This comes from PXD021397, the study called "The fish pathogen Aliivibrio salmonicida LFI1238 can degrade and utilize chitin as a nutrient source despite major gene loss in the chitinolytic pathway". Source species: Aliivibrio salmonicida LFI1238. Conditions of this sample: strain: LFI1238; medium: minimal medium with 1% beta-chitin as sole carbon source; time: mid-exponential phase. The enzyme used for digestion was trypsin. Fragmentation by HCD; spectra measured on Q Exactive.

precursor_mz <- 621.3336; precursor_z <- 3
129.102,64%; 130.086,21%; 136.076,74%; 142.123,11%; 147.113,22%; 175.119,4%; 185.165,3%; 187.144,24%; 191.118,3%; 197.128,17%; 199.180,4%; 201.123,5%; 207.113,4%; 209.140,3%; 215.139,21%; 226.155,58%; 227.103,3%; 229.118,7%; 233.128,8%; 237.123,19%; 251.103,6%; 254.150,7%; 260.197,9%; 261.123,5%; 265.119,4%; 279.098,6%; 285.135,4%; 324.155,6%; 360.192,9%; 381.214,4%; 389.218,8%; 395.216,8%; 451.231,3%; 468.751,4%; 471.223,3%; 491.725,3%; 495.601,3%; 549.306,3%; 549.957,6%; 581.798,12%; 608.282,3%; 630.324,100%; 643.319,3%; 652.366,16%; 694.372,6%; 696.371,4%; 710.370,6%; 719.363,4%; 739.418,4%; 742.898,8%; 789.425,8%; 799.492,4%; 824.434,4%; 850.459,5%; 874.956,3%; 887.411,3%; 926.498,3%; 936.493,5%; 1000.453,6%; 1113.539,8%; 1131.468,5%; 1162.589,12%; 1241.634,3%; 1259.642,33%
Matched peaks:
147.113: y1
260.197: y2
652.366: y6
789.425: y7
395.216: y7++
936.493: y8
468.751: y8++
1162.589: y10
581.798: y10++
1259.642: y11
630.324: y11++
694.372: y12++
742.898: y13++
495.601: y13+++
824.434: y14++
549.957: y14+++
874.956: y15++
215.139: b2
926.498: b8
129.102: y1-H2O
130.086: y1-NH3
1241.634: y11-H2O
197.128: b2-H2O
360.192: b3-H2O
719.363: b13-H2O++
187.144: a2
226.155: internal PK
227.103: internal PE
233.128: internal YP-CO
237.123: internal TY-CO
261.123: internal YP
265.119: internal TY
285.135: internal FH
324.155: internal PPE
389.218: internal YPK
471.223: internal PPEF
549.306: internal PKPPE
608.282: internal PPEFH
696.371: internal PKPPEF
136.076: imm Y
ID: ITYPKPPEFHGTSFLK (0.99)
PTMs: none
Calculated mass: 1860.9774 Da
Share of listed intensity explained: 85%
Bonds covered: 11 of 15
Protein: Exported protein (VSAL_II0361, B6EQY5)
Residues: 183-198
Organism: Aliivibrio salmonicida
Measured neutral mass: 1860.979 Da
Residues whose order the peaks leave open: P7-E8, G11-F14